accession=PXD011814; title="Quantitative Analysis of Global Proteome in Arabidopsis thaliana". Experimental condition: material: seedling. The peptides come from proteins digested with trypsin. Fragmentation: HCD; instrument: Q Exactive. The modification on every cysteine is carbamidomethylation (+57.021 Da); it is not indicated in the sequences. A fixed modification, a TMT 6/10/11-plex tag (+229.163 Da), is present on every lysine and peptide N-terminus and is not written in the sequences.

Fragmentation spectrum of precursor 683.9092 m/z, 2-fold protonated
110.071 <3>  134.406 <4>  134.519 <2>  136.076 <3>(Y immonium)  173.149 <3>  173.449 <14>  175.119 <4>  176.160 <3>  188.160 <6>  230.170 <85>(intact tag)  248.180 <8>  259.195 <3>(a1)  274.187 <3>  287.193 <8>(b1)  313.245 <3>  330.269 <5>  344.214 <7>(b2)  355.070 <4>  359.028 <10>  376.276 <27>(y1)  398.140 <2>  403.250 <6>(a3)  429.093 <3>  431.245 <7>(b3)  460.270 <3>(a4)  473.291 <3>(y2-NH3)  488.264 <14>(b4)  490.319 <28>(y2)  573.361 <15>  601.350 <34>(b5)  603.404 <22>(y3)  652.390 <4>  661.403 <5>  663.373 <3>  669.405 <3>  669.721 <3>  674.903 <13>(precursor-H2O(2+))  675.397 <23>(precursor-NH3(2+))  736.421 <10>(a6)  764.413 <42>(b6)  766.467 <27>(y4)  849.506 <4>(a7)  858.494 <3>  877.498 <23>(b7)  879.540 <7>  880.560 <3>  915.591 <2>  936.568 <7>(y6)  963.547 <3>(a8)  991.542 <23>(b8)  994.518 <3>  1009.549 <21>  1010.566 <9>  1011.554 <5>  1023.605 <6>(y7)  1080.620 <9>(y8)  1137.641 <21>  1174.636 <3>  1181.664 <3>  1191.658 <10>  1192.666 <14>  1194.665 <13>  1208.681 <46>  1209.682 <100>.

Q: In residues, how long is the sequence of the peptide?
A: It has 9 residues.

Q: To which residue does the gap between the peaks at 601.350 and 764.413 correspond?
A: Gap: 163.063 | Match: tyrosine (Y) | Residue mass: 163.063

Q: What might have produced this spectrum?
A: GGSGLYLNK
P(correct): 0.99

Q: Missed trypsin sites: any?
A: Missed cleavages: none.